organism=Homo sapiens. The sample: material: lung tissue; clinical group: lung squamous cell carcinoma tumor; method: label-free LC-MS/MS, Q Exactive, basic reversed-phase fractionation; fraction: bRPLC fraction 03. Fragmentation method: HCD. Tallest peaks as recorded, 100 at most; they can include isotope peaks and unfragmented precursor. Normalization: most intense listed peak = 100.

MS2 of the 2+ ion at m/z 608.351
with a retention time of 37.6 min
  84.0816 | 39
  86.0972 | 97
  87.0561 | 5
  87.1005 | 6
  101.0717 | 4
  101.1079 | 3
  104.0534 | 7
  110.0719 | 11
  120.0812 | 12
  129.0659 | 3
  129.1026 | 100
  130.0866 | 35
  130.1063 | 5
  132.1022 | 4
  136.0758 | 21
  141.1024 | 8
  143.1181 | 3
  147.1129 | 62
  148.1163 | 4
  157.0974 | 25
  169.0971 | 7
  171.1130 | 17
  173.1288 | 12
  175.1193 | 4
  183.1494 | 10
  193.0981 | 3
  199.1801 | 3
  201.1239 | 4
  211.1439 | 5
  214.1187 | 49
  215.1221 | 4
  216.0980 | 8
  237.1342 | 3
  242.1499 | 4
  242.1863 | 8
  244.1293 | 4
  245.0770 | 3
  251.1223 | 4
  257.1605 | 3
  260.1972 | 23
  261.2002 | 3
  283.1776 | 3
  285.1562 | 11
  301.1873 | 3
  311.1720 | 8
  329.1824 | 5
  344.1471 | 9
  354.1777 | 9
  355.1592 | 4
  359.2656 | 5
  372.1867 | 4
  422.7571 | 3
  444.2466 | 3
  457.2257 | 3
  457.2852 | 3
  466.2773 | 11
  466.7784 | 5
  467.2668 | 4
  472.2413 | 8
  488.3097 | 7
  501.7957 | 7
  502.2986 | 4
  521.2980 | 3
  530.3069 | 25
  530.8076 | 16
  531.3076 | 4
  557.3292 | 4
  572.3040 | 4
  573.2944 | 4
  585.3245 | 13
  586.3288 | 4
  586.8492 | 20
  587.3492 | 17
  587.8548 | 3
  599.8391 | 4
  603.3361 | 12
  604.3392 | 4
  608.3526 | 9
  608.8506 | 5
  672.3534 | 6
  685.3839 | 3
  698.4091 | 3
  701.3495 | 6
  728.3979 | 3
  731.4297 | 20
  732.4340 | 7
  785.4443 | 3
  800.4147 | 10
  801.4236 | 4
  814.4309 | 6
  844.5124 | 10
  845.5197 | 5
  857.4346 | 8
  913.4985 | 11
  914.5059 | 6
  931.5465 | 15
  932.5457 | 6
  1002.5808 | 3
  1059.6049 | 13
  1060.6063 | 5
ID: (+43.01)-LGASLKDEVLK
Match probability: 99%
Modifications: carbamylation on the N-terminus
Elemental formula: C53H94N14O18
Theoretical neutral mass: 1214.6871 Da
Organism: Homo sapiens
Fragment assignments:
ion	m/z
y1	147.1129
y2	260.1972
y3	359.2656
y4	488.3097
y5	603.3361
y6	731.4297
y7	844.5124
y7 2+	422.7571
y8	931.5465
y8 2+	466.2773
y9	1002.5808
y9 2+	501.7957
y10	1059.6049
y10 2+	530.3069
b1	157.0974
b2	214.1187
b3	285.1562
b4	372.1867
b7	728.3979
b8	857.4346
y1-NH3	130.0866
y2-H2O	242.1863
y5-H2O	585.3245
y10-H2O 2+	521.2980
b4-H2O	354.1777
b5-H2O	467.2668
a1	129.1026
a3	257.1605
prec-NH3 2+	599.8391
prec 2+	608.3526
GA-CO internal	101.0717
GA internal	129.0659
SL-CO internal	173.1288
SL internal	201.1239
GAS internal	216.0980
KD internal	244.1293
DE internal	245.0770
GASL internal	329.1824
DEV internal	344.1471
SLKD internal	444.2466
KDEV internal	472.2413
K-NH3 immonium	84.0816
L/I immonium	86.0972
K immonium	101.1079
L/I immonium isotope	87.1005
a1 isotope	130.1063
y1 isotope	148.1163
b2 isotope	215.1221
y2 isotope	261.2002
y8 2+ isotope	466.7784
y9 2+ isotope	502.2986
y10 2+ isotope	530.8076
y10 2+ 2nd isotope	531.3076
y5-H2O isotope	586.3288
y5 isotope	604.3392
prec 2+ isotope	608.8506
y6 isotope	732.4340
y7 isotope	845.5197
y8 isotope	932.5457
y10 isotope	1060.6063